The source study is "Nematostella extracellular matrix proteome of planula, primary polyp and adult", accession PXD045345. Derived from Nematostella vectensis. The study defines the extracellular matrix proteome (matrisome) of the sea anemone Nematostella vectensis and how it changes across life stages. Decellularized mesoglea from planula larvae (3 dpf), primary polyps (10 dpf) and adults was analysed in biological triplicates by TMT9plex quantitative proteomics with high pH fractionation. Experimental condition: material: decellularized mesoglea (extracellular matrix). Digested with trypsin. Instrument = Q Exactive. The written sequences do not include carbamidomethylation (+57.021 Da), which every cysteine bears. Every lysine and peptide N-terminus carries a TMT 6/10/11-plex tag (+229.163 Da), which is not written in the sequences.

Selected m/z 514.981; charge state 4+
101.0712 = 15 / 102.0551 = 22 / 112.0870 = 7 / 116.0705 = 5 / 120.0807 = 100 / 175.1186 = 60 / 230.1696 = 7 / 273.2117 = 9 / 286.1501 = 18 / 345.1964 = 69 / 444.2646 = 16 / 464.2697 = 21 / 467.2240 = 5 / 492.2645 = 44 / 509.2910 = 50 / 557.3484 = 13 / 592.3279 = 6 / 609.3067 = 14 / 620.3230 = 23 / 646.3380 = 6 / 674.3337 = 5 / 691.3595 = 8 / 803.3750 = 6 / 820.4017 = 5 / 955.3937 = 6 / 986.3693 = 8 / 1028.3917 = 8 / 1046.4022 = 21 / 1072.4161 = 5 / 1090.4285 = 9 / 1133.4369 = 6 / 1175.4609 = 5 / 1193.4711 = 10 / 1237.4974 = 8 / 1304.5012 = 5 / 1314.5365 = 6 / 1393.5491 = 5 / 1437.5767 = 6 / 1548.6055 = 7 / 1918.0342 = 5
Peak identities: no assignments
Candidate: no peptide assigned
Measured neutral mass: 2055.895 Da